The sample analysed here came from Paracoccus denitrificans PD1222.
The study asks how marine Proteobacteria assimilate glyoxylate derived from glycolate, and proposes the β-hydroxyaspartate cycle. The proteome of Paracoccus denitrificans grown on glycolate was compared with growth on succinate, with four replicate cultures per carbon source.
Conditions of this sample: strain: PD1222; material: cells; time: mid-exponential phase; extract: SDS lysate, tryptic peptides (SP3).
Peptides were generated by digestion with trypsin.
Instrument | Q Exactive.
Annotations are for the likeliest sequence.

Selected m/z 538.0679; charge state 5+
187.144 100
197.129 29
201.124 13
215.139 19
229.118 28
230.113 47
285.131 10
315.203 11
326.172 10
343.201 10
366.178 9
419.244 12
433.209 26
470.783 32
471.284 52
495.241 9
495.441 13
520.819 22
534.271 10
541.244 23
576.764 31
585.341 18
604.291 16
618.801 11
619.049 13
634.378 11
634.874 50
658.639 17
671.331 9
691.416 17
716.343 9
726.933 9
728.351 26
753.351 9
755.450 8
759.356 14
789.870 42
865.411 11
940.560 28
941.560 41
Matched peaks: 419.244 y3+, 534.271 y4+, 671.331 y5+, 728.351 y6+, 865.411 y7+, 433.209 y7++, 541.244 y9++, 576.764 y10++, 789.870 y14++, 716.343 y19+++, 759.356 y20+++, 495.241 y22^5, 215.139 b2+, 197.129 b2-H2O+, 187.144 a2+, 201.124 internal-SI, 229.118 internal-VE, 326.172 internal-PVE, 495.441 y22^5 iso1
Possible identities:
1. TLPVEGVQFHPESIASEHGHDMIR (probable)
Calculated monoisotopic mass: 2685.2969 Da
Mass error: +2.3 ppm
Matched intensity: 50%
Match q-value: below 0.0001
Source protein: Anthranilate synthase, component II (Pden_2136, A1B3Y4)
Taxon: Paracoccus denitrificans
Measured neutral mass: 2685.303 Da